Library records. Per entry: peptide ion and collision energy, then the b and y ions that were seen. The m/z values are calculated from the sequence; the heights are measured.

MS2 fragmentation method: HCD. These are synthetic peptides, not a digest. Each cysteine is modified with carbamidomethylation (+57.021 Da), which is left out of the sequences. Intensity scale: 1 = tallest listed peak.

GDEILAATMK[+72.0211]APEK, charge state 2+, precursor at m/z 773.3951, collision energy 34
147.113 [1.00] y1
173.056 [0.46] b2
302.098 [0.90] b3
373.208 [0.97] y3
415.182 [0.35] b4
444.245 [0.47] y4
644.361 [0.23] y5
876.450 [0.25] y7
947.487 [0.46] y8
1018.524 [0.74] y9
1131.608 [0.21] y10

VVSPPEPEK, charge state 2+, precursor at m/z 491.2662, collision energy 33
147.113 [0.07] y1
199.144 [0.44] b2
276.155 [0.01] y2
286.176 [0.08] b3
300.155 [0.03] y5++
348.682 [0.28] y6++
373.208 [0.65] y3
392.198 [0.04] y7++
502.251 [0.03] y4
599.304 [0.54] y5
696.356 [0.62] y6
783.388 [1.00] y7
835.420 [0.01] b8
882.457 [0.07] y8

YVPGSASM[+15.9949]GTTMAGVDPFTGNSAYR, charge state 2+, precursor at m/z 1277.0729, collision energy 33
175.119 [0.10] y1
263.139 [0.03] b2
338.182 [0.03] y2
409.219 [0.02] y3
496.251 [0.05] y4
610.294 [0.02] y5
667.316 [0.08] y6
768.363 [0.06] y7
1012.485 [1.00] y9
1127.512 [0.17] y10
1146.007 [0.09] y23++
1226.580 [0.05] y11
1283.601 [0.18] y12
1354.639 [0.16] y13
1485.679 [0.09] y14
1586.727 [0.07] y15
1744.796 [0.05] y17

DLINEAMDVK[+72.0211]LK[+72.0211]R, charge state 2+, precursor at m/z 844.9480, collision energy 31
175.119 [1.00] y1
229.118 [0.50] b2
342.202 [0.21] b3
375.235 [0.31] y2
456.245 [0.02] b4
488.319 [0.14] y3
585.288 [0.14] b5
656.325 [0.18] b6
674.350 [0.02] y10++
688.435 [0.23] y4
787.365 [0.02] b7
787.435 [0.03] y12++
787.504 [0.21] y5
902.392 [0.08] b8
902.531 [0.49] y6
1033.571 [0.42] y7
1233.651 [0.20] y9
1347.694 [0.29] y10

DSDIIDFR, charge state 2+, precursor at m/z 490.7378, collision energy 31
175.119 [0.40] y1
203.066 [0.22] b2
318.093 [0.63] b3
322.187 [1.00] y2
332.195 [0.02] y5++
431.177 [0.10] b4
437.214 [0.48] y3
550.298 [0.61] y4
663.382 [0.25] y5
778.409 [0.33] y6
865.441 [0.04] y7

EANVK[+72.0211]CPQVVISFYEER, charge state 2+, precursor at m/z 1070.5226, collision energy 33
175.119 [0.09] y1
201.087 [0.04] b2
304.162 [0.10] y2
315.130 [0.32] b3
414.198 [0.12] b4
433.204 [0.04] y3
596.267 [0.06] y4
614.314 [0.09] b5
683.854 [0.01] y11++
743.336 [0.06] y5
830.368 [0.25] y6
943.452 [0.20] y7
1042.520 [0.27] y8
1141.589 [0.10] y9
1269.647 [0.04] y10
1366.700 [1.00] y11

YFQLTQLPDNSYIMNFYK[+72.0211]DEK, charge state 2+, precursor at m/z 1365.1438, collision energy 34
276.155 [0.27] y2
311.139 [0.57] b2
439.198 [1.00] b3
591.298 [0.60] y4
653.329 [0.24] b5
754.362 [0.44] y5
901.430 [0.37] y6
1015.473 [0.26] y7
1146.514 [0.32] y8
1259.598 [0.25] y9
1835.816 [0.32] y14